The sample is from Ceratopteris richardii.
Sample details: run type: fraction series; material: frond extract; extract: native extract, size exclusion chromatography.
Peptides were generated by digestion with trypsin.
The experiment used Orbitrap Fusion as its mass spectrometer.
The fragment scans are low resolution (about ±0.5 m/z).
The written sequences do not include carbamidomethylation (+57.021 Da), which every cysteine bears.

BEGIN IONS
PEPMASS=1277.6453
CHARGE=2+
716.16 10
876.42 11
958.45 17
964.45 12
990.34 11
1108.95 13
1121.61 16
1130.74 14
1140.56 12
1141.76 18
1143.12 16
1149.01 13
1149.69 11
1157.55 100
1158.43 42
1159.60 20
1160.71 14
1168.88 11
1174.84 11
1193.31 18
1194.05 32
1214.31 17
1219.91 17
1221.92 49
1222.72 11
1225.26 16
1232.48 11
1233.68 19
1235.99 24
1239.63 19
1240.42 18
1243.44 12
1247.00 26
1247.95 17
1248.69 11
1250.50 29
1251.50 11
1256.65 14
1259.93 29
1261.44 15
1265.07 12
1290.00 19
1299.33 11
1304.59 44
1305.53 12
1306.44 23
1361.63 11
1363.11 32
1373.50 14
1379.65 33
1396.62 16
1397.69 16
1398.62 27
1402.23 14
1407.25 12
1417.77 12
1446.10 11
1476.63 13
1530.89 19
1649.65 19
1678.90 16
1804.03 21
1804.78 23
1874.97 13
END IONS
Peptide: LYQM[Oxidation]QAN[Deamidated]GTLLFPAINVNDSVTK
Confidence in the match: 0.85
Monoisotopic mass: 2553.2785 Da
Precursor error: -1.0 ppm
Share of listed intensity explained: 34%
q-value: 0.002
Protein: Adenosylhomocysteinase (KP509_26G038900, A0A8T2RL78)
Position in protein: 213-235
Measured neutral mass: 2553.276 Da
Peaks accounted for:
y8: 876.42
y11-NH3: 1140.56
y11: 1157.55
y11 13C: 1158.43
b11-H2O: 1232.48
b11: 1250.50
b11 13C: 1251.50
y12: 1304.59
y12 13C: 1305.53
b12-H2O: 1379.65
b12: 1397.69
y13: 1417.77
b13-H2O: 1476.63
y14: 1530.89
b15: 1678.90
y17: 1804.03
y18: 1874.97